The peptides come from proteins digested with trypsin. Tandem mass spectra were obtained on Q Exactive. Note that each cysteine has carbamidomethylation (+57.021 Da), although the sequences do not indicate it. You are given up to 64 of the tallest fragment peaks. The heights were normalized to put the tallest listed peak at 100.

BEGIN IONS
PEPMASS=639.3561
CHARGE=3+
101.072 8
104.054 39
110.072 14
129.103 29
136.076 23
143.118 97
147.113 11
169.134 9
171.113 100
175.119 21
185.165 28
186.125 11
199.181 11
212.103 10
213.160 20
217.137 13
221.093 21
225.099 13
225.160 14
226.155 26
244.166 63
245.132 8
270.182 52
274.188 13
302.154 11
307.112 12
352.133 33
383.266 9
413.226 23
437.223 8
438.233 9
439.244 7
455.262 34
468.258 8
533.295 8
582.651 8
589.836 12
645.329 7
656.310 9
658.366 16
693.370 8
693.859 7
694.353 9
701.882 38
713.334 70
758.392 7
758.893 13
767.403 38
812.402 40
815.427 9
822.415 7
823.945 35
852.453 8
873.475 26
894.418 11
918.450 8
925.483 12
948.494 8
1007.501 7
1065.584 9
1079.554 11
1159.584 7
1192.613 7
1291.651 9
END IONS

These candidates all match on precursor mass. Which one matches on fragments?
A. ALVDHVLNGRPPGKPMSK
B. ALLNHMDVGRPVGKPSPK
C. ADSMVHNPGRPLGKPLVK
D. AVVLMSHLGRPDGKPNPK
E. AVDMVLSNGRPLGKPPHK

Option D, AVVLMSHLGRPDGKPNPK.

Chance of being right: 99%
Peak assignments: 171.113 -> b2, 143.118 -> a2, 244.166 -> y2, 270.182 -> b3, 104.054 -> immonium M, 767.403 -> y14++, 701.882 -> y13++, 823.945 -> y15++, 455.262 -> y4, 129.103 -> y1-H2O, 185.165 -> int VL-CO, 873.475 -> y16++, 226.155 -> y2-H2O, 213.160 -> int VL, 658.366 -> y12++, 110.072 -> immonium H, 217.137 -> int LM-CO, 225.099 -> int SH, 758.893 -> y14-NH3++, 589.836 -> y11++, 186.125 -> int GK, 147.113 -> y1, 212.103 -> int PN, 383.266 -> b4, 1065.584 -> y10, 438.233 -> y4-NH3, 815.427 -> y15-NH3++, 852.453 -> y8, 582.651 -> y16+++, 533.295 -> y10++, 693.370 -> y13-NH3++, 245.132 -> int LM, 758.392 -> y14-H2O++